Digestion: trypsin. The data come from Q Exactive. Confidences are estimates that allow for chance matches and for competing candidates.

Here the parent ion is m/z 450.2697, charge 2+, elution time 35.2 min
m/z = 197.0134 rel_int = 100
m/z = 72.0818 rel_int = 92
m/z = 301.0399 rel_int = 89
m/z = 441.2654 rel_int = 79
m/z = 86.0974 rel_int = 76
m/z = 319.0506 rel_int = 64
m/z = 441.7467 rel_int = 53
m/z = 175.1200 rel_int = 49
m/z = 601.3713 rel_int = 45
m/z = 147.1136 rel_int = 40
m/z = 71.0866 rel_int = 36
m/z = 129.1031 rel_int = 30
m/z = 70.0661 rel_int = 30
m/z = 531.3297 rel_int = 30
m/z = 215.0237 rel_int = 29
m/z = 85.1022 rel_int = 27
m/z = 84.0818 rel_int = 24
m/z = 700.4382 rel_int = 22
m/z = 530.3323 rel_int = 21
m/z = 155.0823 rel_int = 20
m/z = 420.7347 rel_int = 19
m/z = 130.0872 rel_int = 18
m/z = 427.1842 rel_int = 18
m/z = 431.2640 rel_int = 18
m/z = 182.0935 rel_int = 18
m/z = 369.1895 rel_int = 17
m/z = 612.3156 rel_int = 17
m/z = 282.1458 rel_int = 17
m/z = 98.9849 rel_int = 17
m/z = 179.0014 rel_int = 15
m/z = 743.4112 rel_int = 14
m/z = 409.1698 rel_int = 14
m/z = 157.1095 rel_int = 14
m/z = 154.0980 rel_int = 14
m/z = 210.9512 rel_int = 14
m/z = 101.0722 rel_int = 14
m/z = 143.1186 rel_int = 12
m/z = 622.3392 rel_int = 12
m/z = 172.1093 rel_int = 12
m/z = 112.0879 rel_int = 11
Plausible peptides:
1) QAVAVNGIK	near certain, 99%
Modified residues: none; Molecular formula: C39H70N12O12; Calculated mass: 898.5236 Da; Mass error: +1.4 ppm; Backbone bonds with an ion: 5 of 8; Observed mass: 898.525 Da; Order taken from the database: Q1-A2, N6-I8
Ions assigned:
m/z 72.0818: immonium V
m/z 84.0818: immonium K-NH3
m/z 86.0974: immonium L/I
m/z 101.0722: a1
m/z 129.1031: y1-H2O
m/z 130.0872: y1-NH3
m/z 147.1136: y1
m/z 172.1093: a2
m/z 182.0935: b2-H2O
m/z 282.1458: b3-NH3
m/z 431.2640: y4
m/z 441.2654: p-H2O++
m/z 530.3323: y5
m/z 601.3713: y6
m/z 622.3392: b7-H2O
m/z 700.4382: y7
Another precursor seems to contribute: RPDGSVIR (2+), giving y1 175.1200, b3 369.1895, y5 531.3297, b6 612.3156, y7 743.4112